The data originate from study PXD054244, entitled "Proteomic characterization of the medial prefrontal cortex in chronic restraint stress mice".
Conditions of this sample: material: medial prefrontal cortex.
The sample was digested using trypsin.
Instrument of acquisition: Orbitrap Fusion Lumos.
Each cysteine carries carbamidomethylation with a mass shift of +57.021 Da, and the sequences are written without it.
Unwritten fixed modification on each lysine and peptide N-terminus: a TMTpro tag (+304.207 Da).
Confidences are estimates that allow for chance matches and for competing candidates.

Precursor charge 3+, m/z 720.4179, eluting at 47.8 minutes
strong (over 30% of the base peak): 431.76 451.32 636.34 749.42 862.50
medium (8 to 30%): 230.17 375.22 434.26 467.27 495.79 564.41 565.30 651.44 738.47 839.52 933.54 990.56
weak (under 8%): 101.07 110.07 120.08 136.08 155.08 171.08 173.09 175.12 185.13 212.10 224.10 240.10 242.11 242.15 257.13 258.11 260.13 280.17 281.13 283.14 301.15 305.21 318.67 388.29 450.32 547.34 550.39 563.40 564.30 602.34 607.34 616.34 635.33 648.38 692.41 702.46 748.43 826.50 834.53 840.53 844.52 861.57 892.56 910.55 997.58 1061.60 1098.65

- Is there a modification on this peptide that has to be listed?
  No, nothing to report.

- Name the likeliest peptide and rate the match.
    EMALLAGATSATSSIK (0.99)

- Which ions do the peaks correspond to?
  internal AT-18 = 155.08; internal AT = 173.09; internal AL = 185.13; internal ATS-18 = 242.11; internal LAG = 242.15; internal ATS = 260.13; internal AGAT = 301.15; intact tag = 305.21; b1 = 434.26; y1 = 451.32; y2 = 564.41; b2 = 565.30; b3 = 636.34; y3 = 651.44; y4 = 738.47; b4 = 749.42; y5 = 839.52; b5 = 862.50; y6 = 910.55; b6 = 933.54; b7 = 990.56; y7 = 997.58; b8 = 1061.60

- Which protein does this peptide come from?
  E3 ubiquitin-protein ligase BRE1B (Rnf40, Q3U319), residues 563 to 578.

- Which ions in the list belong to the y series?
  y1, y2, y3, y4, y5, y6 and y7.

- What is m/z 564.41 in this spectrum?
  The identity of the m/z 564.41 peak is y2: the last 2 residues (IK), charge 1+.